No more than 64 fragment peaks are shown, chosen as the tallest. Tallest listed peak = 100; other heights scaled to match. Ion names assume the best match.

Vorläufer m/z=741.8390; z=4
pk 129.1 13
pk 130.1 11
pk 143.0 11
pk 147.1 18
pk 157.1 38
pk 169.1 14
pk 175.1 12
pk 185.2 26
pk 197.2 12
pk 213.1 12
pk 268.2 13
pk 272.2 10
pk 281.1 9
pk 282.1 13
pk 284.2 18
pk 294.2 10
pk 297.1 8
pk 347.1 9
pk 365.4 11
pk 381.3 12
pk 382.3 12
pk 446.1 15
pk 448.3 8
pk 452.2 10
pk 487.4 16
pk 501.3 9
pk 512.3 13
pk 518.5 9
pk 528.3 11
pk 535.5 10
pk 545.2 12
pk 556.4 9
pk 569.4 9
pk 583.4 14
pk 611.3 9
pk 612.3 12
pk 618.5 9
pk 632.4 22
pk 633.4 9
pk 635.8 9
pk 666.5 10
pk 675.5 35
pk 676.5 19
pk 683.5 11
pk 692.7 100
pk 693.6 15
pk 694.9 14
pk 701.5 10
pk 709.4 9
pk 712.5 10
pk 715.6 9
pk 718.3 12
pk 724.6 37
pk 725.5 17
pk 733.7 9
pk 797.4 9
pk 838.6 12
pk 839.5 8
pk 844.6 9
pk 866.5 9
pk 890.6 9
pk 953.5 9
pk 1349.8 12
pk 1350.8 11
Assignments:
147.1	y1
157.1	a2
185.2	b2
268.2	y5^2+
282.1	b3
381.3	b4
448.3	y4
452.2	b5
569.4	y11-H3PO4^2+
583.4	b6
618.5	y11^2+
632.4	y6
633.4	y6 13C
675.5	y13-H3PO4^2+
701.5	y7-H3PO4
724.6	y13^2+
838.6	y8-H3PO4 or y24^3+
866.5	b9-H2O
953.5	y9-H3PO4 or b10-H2O
1349.8	y13-H3PO4
Top hit: SPPVAMETASTGM(+15.99)AAVPDALDHS(+79.97)PSSTLK
Estimated confidence: high
Formula: C121H199N32O48PS2

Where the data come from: In terms of species, the sample is from Mus musculus. The instrument in this experiment was Orbitrap Fusion Lumos. Fragment tolerance: 0.5 m/z.